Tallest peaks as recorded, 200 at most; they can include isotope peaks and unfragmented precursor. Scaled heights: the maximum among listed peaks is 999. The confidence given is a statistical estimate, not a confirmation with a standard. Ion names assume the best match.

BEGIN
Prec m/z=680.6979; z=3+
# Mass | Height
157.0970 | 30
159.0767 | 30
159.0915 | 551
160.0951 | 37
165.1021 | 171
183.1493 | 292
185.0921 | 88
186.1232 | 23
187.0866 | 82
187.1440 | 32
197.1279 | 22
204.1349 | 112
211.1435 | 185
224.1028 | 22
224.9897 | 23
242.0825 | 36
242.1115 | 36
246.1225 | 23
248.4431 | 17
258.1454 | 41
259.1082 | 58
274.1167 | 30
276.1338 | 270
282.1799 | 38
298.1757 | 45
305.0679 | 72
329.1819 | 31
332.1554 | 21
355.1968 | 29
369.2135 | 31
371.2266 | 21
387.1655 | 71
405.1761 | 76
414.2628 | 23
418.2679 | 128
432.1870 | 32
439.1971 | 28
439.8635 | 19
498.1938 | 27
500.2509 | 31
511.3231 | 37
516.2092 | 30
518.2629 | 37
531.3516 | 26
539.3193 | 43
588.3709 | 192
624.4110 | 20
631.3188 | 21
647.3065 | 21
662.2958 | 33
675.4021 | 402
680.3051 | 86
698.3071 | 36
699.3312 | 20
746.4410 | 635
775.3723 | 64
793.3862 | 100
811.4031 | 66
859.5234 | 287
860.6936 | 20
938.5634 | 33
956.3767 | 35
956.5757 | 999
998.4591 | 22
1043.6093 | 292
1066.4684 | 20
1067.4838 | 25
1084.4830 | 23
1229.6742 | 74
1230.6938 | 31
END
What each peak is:
| m/z | ion |
|---|---|
| 204.1349 | y2 +GK |
| 418.2679 | y4 +LT |
| 531.3516 | y5 +L |
| 588.3709 | y6 +G |
| 675.4021 | y7 +S |
| 746.4410 | y8 +A |
| 859.5234 | y9 +L |
| 956.5757 | y10 +P |
| 1043.6093 | y11 +S |
| 276.1338 | b2 +FQ |
| 439.1971 | b3 +Y |
| 698.3071 | b6 +GTT |
| 811.4031 | b7 +I |
| 186.1232 | y2-18 |
| 938.5634 | y10-18 |
| 259.1082 | b2-17 |
| 793.3862 | b7-18 |
| 1067.4838 | b9-17 |
| 157.0970 | internal-SP-28 |
| 159.0767 | internal-GT |
| 183.1493 | internal-PL-28 |
| 185.0921 | internal-SP |
| 211.1435 | internal-PL |
| 246.1225 | internal-WS-28 |
| 258.1454 | internal-SGL |
| 274.1167 | internal-WS |
| 282.1799 | internal-PLA |
| 298.1757 | internal-SPL |
| 329.1819 | internal-LASG |
| 369.2135 | internal-SPLA |
| 371.2266 | internal-SGLL |
| 539.3193 | internal-PLASGL |
| 159.0915 | immonium W |
| 160.0951 | immonium W isotope |
Shortlist:
1. FQYGTTIWSPLASGLLTGK, confident, 99%
PTMs: none | Molecular formula: C96H146N22O27 | Theoretical neutral mass: 2039.0728 Da | Precursor error: -0.4 ppm | Share of listed intensity explained: 78% | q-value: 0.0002 | Neutral mass: 2039.072 Da | Order not fixed by the main ion series: F1-Q2, G4-T6, L16-T17, G18-K19

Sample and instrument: Sampled organism(s): Verticillium dahliae JR2. Sample details: strain: JR2; material: mycelium; medium: potato dextrose medium; time: 72 h growth; extract: GFP-Trap affinity pull-down. The proteins were cleaved with trypsin. Acquisition instrument: Q Exactive HF. Multiply charged fragments may be listed at their singly charged m/z, since the data were charge-deconvoluted.